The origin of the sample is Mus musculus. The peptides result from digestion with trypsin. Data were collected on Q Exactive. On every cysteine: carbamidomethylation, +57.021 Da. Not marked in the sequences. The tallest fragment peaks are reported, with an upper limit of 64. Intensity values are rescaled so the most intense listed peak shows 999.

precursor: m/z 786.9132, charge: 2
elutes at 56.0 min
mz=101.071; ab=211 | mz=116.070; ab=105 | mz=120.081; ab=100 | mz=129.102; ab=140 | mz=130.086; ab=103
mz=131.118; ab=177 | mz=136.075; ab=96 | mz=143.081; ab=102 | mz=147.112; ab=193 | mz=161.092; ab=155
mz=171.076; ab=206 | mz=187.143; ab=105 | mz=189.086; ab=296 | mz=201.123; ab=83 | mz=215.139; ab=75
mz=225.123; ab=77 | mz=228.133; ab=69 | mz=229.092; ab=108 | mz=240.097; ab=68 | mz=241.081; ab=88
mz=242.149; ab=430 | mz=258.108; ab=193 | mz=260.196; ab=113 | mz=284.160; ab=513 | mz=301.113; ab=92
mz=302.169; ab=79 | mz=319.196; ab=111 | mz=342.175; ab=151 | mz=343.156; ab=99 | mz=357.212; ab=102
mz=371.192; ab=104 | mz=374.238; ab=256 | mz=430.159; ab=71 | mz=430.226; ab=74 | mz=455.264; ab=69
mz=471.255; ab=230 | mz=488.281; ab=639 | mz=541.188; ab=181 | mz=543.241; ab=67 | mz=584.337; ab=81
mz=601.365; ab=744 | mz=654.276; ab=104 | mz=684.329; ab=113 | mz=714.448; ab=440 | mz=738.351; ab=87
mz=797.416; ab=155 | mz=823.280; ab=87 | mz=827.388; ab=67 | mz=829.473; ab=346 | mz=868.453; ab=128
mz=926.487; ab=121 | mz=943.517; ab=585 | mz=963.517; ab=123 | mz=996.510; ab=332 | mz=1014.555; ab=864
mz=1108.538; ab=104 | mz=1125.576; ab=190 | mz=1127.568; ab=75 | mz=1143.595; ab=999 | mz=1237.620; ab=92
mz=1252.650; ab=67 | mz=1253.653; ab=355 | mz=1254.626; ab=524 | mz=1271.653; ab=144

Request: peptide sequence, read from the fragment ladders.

The 2+ precursor at m/z 786.9132 corresponds to a neutral mass of 1571.812 Da.

y series read C-terminus first; origin at water plus a proton (19.018):
y1 147.112: +128.094 = K
y2 260.196: +113.084 = L/I
y3 374.238: +114.042 = N
y4 488.281: +114.043 = N
y5 601.365: +113.084 = L/I
y6 714.448: +113.083 = L/I
y7 829.473: +115.025 = D
y8 943.517: +114.044 = N
y9 1014.555: +71.038 = A
y10 1143.595: +129.040 = E
y11 1271.653: +128.058 = Q
Mass difference, last y ion to MH+: 301.17 = an unresolved gap

Stepping through the b ions from the N-terminus, beginning from a proton (1.007):
b2 189.086: +188.079 = perhaps G + M, or S + T (order unknown)
b3 302.169: +113.083 = L/I
b4 430.226: +128.057 = Q

These singly charged ions give only part of the sequence: <gap 188.079>LQEANDLLNNLK. Read L as L or I.

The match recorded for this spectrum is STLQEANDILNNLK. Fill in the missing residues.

ST weighs 188.080, for the gap of 188.079.
Its calculated mass is 1571.816 Da, and the precursor gives 1571.812.

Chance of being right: 0.99
Fragment matches:
imm. Q 101.071
y(1)-H2O 129.102
y(1)-NH3 130.086
y(1) 147.112
a(2) 161.092
b(2)-H2O 171.076
int TL-CO 187.143
b(2) 189.086
int TL 215.139
int LN 228.133
int NN 229.092
int QE-H2O 240.097
int LQ 242.149
int QE 258.108
y(2) 260.196
b(3)-H2O 284.160
int AND 301.113
b(3) 302.169
int LNN 342.175
y(3)-NH3 357.212
int LQE 371.192
y(3) 374.238
int EAND 430.159
b(4) 430.226
y(4)-NH3 471.255
y(4) 488.281
y(5)-NH3 584.337
y(5) 601.365
y(6) 714.448
y(7) 829.473
y(8)-NH3 926.487
y(8) 943.517
y(9) 1014.555
y(10)-H2O 1125.576
y(10) 1143.595
y(11)-H2O 1253.653
y(11)-NH3 1254.626
y(11) 1271.653
Probably mixed in: DIRPSDIAQITSTPTSSMLTVK, 3+, precursor 787.75. Ions: b(6) 684.329, b(7) 797.416, b(8) 868.453, y(9) 963.517, b(9) 996.510